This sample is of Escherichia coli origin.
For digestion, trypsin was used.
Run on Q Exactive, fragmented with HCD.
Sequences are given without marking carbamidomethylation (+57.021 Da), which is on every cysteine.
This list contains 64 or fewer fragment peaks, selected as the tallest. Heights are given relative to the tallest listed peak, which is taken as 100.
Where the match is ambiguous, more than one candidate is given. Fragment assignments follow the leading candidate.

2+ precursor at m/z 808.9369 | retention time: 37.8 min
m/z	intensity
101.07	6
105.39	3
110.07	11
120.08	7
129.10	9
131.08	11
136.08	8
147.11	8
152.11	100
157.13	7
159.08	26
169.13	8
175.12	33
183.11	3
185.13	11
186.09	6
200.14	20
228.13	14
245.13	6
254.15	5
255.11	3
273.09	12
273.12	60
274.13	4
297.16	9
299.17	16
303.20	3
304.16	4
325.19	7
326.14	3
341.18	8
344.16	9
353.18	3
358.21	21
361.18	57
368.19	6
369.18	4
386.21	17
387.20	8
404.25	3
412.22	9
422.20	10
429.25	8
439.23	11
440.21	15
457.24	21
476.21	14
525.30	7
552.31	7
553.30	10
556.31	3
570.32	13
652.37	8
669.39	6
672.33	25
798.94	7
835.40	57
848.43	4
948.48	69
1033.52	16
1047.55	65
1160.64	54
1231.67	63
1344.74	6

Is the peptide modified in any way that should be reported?
Yes. The peptide carries the following: crotonylation on K10.

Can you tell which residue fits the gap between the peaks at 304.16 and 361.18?
Here the gap is 57.02, a match for glycine (G) with its residue mass of 57.02.

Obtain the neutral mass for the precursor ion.
By the relation M = (m/z − 1.00728) × 2, M is 1615.859 Da.

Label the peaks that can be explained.
175.12: y(1)+ +R | 304.16: y(2)+ +E | 361.18: y(3)+ +G | 476.21: y(4)+ +D | 672.33: y(5)+ +K[Crotonyl] | 835.40: y(6)+ +Y | 948.48: y(7)+ +L | 1047.55: y(8)+ +V | 1160.64: y(9)+ +L | 1231.67: y(10)+ +A | 1344.74: y(11)+ +I | 159.08: b(2)+ +SA | 273.12: b(3)+ +N | 386.21: b(4)+ +I | 457.24: b(5)+ +A | 570.32: b(6)+ +L | 669.39: b(7)+ +V | 344.16: y(3)-NH3+ | 255.11: b(3)-H2O+ | 368.19: b(4)-H2O+ | 369.18: b(4)-NH3+ | 439.23: b(5)-H2O+ | 440.21: b(5)-NH3+ | 552.31: b(6)-H2O+ | 553.30: b(6)-NH3+ | 652.37: b(7)-NH3+ | 131.08: a(2)+ | 245.13: a(3)+ | 358.21: a(4)+ | 429.25: a(5)+ | 157.13: internal IA-CO | 185.13: internal IA | 186.09: internal AN | 200.14: internal NI-CO | 228.13: internal NI | 299.17: internal ANI | 136.08: imm(Y)

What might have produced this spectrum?
- SANIALVLYK[Crotonyl]DGER (99%)

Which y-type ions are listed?
y1, y2, y3, y4, y5, y6, y7, y8, y9, y10 and y11.

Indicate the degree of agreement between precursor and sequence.
The calculated m/z comes out at 808.9358, for an error of +1.4 ppm.

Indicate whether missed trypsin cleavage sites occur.
The peptide contains none.